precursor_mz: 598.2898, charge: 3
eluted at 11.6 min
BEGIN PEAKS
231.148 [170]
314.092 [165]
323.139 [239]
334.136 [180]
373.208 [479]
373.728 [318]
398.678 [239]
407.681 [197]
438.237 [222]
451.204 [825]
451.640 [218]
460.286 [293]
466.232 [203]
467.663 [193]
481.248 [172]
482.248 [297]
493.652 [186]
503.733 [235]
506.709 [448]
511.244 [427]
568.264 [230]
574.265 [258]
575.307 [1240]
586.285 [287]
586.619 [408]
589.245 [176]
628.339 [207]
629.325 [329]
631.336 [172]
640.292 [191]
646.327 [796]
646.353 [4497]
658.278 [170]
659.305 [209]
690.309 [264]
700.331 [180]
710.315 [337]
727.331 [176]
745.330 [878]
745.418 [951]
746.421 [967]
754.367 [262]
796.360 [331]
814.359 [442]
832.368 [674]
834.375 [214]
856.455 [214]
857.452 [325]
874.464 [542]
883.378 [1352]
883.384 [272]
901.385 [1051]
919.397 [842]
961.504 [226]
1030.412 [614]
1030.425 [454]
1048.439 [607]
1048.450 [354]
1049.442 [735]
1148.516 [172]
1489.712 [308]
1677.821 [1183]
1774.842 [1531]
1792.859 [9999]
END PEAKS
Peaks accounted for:
* 1792.859 = precursor
* 646.353 = y_6
* 575.307 = y_5
* 1677.821 = y_16
* 901.385 = b_9-H2O
* 745.418 = y_7
* 745.330 = b_7
* 919.397 = b_9
* 451.204 = b_9-H2O++
* 1049.442 = b_10 isotope
* 832.368 = b_8
* 1048.439 = b_10
* 874.464 = y_8
* 373.208 = y_7++
* 1030.425 = b_10-H2O
* 814.359 = b_8-H2O
* 511.244 = b_5-H2O
* 629.325 = y_6-NH3
* 857.452 = y_8-NH3
* 1489.712 = y_14-H2O
* 460.286 = y_4
* 690.309 = y_13++
* 754.367 = y_14++
* 574.265 = b_11++
* 961.504 = y_9
* 856.455 = y_8-H2O
* 628.339 = y_6-H2O
* 407.681 = b_8-H2O++
* 640.292 = b_6-H2O
* 727.331 = b_7-H2O
* 481.248 = y_9++
* 658.278 = b_13-H2O++
Sequences that fit:
1. DGLKDESSSEVADNKAK (fairly confident, 95%)
Modified residues: none
Molecular formula: C72H121N21O32
Precursor mass error: -0.6 ppm
Intensity explained: 71%
Protein: Sec-independent protein translocase protein TatA (tatA, B8GX57)
Position in protein: 42-58
Measured neutral mass: 1791.848 Da

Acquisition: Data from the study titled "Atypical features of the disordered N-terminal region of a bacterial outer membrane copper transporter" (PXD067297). Sampled organism(s): Caulobacter vibrioides NA1000. Conditions of this sample: strain: NA1000; medium: PYE. Enzymatic digestion was performed using trypsin. The peptides were measured on timsTOF Pro.